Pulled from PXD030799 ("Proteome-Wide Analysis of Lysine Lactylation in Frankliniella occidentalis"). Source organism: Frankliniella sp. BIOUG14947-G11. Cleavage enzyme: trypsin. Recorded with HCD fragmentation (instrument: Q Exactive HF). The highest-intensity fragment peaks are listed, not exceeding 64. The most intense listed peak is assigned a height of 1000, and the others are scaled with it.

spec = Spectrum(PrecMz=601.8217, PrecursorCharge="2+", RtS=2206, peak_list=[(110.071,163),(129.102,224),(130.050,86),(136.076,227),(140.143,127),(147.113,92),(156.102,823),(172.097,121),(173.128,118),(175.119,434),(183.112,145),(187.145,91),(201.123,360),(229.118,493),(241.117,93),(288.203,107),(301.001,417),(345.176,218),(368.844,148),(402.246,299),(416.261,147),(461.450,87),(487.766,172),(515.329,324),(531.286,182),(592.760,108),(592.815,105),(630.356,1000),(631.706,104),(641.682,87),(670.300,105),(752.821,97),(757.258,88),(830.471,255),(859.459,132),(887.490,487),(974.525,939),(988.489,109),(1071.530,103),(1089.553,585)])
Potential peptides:
* LDSGK(lac)DLNIR 90%
Modifications: lactylation on K5
Formula: C50H87N15O19
Calculated mass: 1201.6303 Da
Mass error: -1.2 ppm
Share of listed intensity explained: 59%
Bonds covered: 9 of 9
Measured neutral mass: 1201.629 Da
Residues the ladder does not order: none
Ion assignments:
ion	m/z
y1	175.119
a2	201.123
b2	229.118
y2	288.203
int. SGK(lac)	345.176
y3	402.246
y8²⁺	487.766
y4	515.329
precursor-H2O²⁺	592.815
y5	630.356
b6-H2O	670.300
y6	830.471
y7	887.490
y8	974.525
y9	1089.553